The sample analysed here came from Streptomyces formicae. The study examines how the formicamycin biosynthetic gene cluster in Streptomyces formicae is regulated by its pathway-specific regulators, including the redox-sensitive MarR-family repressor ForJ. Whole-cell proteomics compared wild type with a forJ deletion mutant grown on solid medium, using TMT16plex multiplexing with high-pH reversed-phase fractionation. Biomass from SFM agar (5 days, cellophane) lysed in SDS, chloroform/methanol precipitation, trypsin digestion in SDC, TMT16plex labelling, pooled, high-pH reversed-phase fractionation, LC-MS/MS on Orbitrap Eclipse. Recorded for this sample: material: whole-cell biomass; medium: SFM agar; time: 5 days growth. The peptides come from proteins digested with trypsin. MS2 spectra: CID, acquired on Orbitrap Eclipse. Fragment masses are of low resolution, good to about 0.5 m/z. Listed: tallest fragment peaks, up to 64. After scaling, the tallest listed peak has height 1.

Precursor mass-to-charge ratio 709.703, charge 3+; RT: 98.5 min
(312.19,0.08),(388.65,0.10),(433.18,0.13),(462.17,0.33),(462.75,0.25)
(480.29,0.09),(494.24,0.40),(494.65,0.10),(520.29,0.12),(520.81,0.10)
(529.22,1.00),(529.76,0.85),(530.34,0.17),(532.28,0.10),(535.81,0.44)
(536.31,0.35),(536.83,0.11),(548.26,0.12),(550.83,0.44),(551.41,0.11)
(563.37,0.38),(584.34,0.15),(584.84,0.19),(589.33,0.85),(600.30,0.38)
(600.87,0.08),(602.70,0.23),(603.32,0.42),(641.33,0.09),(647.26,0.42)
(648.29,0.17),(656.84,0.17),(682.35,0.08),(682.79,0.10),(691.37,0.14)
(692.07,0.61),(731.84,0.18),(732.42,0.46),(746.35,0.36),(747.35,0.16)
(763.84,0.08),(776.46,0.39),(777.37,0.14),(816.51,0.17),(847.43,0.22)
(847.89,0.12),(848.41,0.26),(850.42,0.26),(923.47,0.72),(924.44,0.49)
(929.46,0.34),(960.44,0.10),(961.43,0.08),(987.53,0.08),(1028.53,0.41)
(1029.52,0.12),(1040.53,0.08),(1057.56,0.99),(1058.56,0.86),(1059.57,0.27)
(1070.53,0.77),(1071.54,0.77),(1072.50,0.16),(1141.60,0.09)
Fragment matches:
433.18: y3 +EER
532.28: y4 +V
647.26: y5 +D
746.35: y6 +V
847.43: y7 +T
960.44: y8 +L
1057.56: y9 +P
529.22: y9(2+)
602.70: y10(2+) +F
548.26: b2 +(tmtpro)-DQ
776.46: b4 +LD
923.47: b5 +F
1070.53: b6 +F
584.34: b7(2+) +P
641.33: b8(2+) +L
691.37: b9(2+) +T
848.41: b12(2+) +VDV
1040.53: y9-17
682.35: b9-18(2+)
731.84: b10-18(2+)
520.29: a2 or y9-18(2+)
648.29: y5 M+1
747.35: y6 M+1
777.37: b4 M+1
924.44: b5 M+1
Sequence: (tmtpro)-DQLDFFPLTVDVEER
Conf.: 99%
PTMs: a TMTpro tag on the N-terminus | Chemical formula: C90[13C]7H148N20[15N]2O31 | Share of listed intensity explained: 40% | Bonds covered: 10 of 14 | Protein: Polyribonucleotide nucleotidyltransferase (pnp, A0ABY3WHJ1) | Position in protein: 59-73 | Organism: Streptomyces formicae | Observed mass: 2126.087 Da | Order not fixed by the main ion series: D1-Q2, L3-D4, E13-R15